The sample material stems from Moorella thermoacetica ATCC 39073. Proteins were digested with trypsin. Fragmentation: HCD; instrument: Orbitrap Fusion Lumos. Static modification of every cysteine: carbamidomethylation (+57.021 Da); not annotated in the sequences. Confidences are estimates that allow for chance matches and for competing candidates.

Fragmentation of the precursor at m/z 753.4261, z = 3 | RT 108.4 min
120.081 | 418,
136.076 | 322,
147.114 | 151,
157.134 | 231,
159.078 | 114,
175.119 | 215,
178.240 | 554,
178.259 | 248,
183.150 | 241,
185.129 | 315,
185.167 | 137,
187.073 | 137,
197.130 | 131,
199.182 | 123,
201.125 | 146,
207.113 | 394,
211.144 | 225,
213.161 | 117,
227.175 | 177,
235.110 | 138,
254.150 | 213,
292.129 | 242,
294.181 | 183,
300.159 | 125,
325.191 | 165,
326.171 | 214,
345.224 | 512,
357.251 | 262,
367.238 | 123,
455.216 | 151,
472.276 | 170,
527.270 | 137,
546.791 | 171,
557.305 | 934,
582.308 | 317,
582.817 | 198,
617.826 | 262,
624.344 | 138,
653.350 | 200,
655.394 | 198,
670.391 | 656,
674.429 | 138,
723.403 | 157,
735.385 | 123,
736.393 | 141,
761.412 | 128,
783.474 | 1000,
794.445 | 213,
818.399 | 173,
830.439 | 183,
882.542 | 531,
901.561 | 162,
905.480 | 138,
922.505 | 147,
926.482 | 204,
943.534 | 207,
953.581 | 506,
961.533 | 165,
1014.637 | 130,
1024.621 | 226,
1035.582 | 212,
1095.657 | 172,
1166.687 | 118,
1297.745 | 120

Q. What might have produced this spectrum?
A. IASLSAFASIMAAAAVILPDLGR (99%)

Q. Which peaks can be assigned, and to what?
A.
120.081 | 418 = immonium F,
136.076 | 322 = ?,
147.114 | 151 = ?,
157.134 | 231 = a2,
159.078 | 114 = internal-AS,
175.119 | 215 = y1,
178.240 | 554 = ?,
178.259 | 248 = ?,
183.150 | 241 = internal-LP-CO,
185.129 | 315 = b2,
185.167 | 137 = internal-VI-CO,
187.073 | 137 = ?,
197.130 | 131 = ?,
199.182 | 123 = internal-IL-CO,
201.125 | 146 = internal-SL,
207.113 | 394 = ?,
211.144 | 225 = internal-LP,
213.161 | 117 = internal-VI,
227.175 | 177 = internal-IL,
235.110 | 138 = ?,
254.150 | 213 = b3-H2O,
292.129 | 242 = ?,
294.181 | 183 = ?,
300.159 | 125 = ?,
325.191 | 165 = ?,
326.171 | 214 = internal-LPD,
345.224 | 512 = y3,
357.251 | 262 = ?,
367.238 | 123 = b4-H2O,
455.216 | 151 = ?,
472.276 | 170 = b5,
527.270 | 137 = ?,
546.791 | 171 = ?,
557.305 | 934 = y5,
582.308 | 317 = ?,
582.817 | 198 = ?,
617.826 | 262 = ?,
624.344 | 138 = ?,
653.350 | 200 = y6-NH3,
655.394 | 198 = ?,
670.391 | 656 = y6,
674.429 | 138 = ?,
723.403 | 157 = ?,
735.385 | 123 = ?,
736.393 | 141 = ?,
761.412 | 128 = b8,
783.474 | 1000 = y7,
794.445 | 213 = ?,
818.399 | 173 = ?,
830.439 | 183 = b9-H2O,
882.542 | 531 = y8,
901.561 | 162 = ?,
905.480 | 138 = ?,
922.505 | 147 = ?,
926.482 | 204 = ?,
943.534 | 207 = b10-H2O,
953.581 | 506 = y9,
961.533 | 165 = b10,
1014.637 | 130 = ?,
1024.621 | 226 = y10,
1035.582 | 212 = ?,
1095.657 | 172 = y11,
1166.687 | 118 = y12,
1297.745 | 120 = y13

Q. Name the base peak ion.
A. m/z 783.474 is due to y7, that is, the last 7 residues (ILPDLGR), charge 1+.

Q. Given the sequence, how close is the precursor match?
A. The calculated m/z comes out at 753.4241, for an error of +2.7 ppm.

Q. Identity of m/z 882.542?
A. The peak at m/z 882.542 is the ion y8, which here means the last 8 residues (VILPDLGR), charge 1+.

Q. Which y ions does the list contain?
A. y1, y3, y5, y6, y7, y8, y9, y10, y11, y12 and y13.